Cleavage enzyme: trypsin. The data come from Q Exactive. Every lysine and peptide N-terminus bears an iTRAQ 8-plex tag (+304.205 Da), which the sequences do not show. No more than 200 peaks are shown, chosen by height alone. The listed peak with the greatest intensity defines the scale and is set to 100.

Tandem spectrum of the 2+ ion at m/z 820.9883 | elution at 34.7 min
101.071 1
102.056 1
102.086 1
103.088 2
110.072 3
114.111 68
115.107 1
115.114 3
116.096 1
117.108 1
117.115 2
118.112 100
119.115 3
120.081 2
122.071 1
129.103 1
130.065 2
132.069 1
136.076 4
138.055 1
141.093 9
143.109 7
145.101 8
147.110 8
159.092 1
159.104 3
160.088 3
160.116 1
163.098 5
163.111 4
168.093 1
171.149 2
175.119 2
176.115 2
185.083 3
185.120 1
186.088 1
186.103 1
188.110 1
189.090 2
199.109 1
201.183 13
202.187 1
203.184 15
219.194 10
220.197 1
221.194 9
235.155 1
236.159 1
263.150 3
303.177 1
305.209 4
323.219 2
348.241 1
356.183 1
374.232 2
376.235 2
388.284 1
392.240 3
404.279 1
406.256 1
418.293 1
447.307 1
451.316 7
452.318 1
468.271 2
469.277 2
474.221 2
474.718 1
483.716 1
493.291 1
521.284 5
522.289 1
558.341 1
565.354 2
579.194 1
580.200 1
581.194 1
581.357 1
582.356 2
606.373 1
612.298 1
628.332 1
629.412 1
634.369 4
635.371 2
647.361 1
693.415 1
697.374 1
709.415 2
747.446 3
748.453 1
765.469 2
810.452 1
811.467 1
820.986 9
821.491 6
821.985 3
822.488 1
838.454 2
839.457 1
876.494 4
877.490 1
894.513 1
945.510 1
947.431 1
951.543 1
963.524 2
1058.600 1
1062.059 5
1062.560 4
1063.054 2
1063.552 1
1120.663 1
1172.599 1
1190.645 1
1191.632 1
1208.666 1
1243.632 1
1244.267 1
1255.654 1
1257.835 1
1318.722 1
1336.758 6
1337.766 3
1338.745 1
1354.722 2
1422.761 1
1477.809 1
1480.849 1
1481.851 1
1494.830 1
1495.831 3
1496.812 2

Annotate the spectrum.
- y1+ +K, 451.316
- y2+ +N, 565.354
- y4+ +SL, 765.469
- y5+ +E, 894.513
- y7+ +LL, 1120.663
- b1+ +S, 392.240
- b2+ +E, 521.284
- b3+ +L, 634.369
- b4+ +L, 747.446
- b5+ +E, 876.494
- b6+ +S, 963.524
- b8+ +LN, 1190.645
- y4-H2O++, 374.232
- b6-H2O+, 945.510
- b7-H2O+, 1058.600
- a2+, 493.291
- a3+, 606.373
- precursor++, 820.986
- E immonium, 102.056
- intact tag, 305.209
- tag reporter, 114.111
- tag reporter, 115.107
- tag reporter, 115.114
- tag reporter, 117.108
- tag reporter, 117.115
- tag reporter, 118.112
- tag reporter, 119.115
- y1+ M+1, 452.318
- b2+ M+1, 522.289
- b3+ M+1, 635.371
- b4+ M+1, 748.453
- precursor++ M+1, 821.491
- precursor++ M+2, 821.985
- precursor++ M+3, 822.488
- b5+ M+1, 877.490

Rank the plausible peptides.
SELLESLNK (99%)

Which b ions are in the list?
b1, b2, b3, b4, b5, b6 and b8.

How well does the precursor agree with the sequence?
We calculate m/z 820.9876, so the error is +0.9 ppm.